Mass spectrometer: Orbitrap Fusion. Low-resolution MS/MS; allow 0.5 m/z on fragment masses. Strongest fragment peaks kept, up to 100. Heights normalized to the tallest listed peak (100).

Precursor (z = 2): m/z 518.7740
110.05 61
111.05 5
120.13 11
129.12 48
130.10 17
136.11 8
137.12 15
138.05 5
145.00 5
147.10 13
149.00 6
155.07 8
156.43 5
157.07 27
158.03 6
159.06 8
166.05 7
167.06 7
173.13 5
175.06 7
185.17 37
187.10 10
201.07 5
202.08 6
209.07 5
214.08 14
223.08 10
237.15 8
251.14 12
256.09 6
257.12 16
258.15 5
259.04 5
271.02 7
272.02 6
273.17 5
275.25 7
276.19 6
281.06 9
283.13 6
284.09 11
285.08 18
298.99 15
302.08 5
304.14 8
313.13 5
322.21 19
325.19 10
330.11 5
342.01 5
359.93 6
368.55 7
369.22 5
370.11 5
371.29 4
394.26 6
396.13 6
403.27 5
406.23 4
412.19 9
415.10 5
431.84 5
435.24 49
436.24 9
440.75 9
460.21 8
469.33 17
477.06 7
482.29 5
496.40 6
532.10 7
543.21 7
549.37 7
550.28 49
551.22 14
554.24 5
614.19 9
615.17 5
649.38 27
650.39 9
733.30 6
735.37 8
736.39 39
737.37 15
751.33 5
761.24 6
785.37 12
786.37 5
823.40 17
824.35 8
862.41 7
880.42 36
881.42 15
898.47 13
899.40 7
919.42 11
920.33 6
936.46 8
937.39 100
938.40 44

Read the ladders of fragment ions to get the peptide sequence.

With a charge of 2+, the precursor at m/z 518.7740 amounts to 1035.533 Da as a neutral molecule.

Start at 19.018 (water plus a proton) and follow the y series from the C-terminus:
y ion 185.17: +166.15 = a gap (residues unknown)
y ion 322.21: +137.04 = H
y ion 435.24: +113.03 = L/I
y ion 550.28: +115.04 = D
y ion 649.38: +99.10 = V
y ion 736.39: +87.01 = S
y ion 823.40: +87.01 = S
y ion 880.42: +57.02 = G
y ion 937.39: +56.97 = G
Mass difference, last y ion to MH+: 99.15 = V

b series, reading in from the N-terminus, initial value a proton (1.007):
b ion 157.07: +156.06 = a gap that fits R, or G + V (order open)
b ion 214.08: +57.01 = G

Putting the steps together: VGGSSVDLH(166.15 Da). This is not a full sequence. Any L could be I.

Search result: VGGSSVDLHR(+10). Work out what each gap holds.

R(+10) accounts for the 166.15 gap (calc. 166.109).
Whole peptide: calculated 1035.534 Da, measured 1035.533.

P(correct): 99%
Fragment assignments: 185.17 y(1) | 322.21 y(2) | 435.24 y(3) | 550.28 y(4) | 649.38 y(5) | 325.19 y(5)²⁺ | 736.39 y(6) | 823.40 y(7) | 412.19 y(7)²⁺ | 880.42 y(8) | 440.75 y(8)²⁺ | 937.39 y(9) | 157.07 b(2) | 214.08 b(3) | 304.14 y(2)-H2O | 862.41 y(8)-H2O | 919.42 y(9)-H2O | 283.13 b(4)-H2O | 370.11 b(5)-H2O | 129.12 a(2) | 469.33 y(9)²⁺ or b(6)-H2O | 110.05 imm(H) | 436.24 y(3) M+1 | 551.22 y(4) M+1 | 650.39 y(5) M+1 | 737.37 y(6) M+1 | 824.35 y(7) M+1 | 881.42 y(8) M+1 | 938.40 y(9) M+1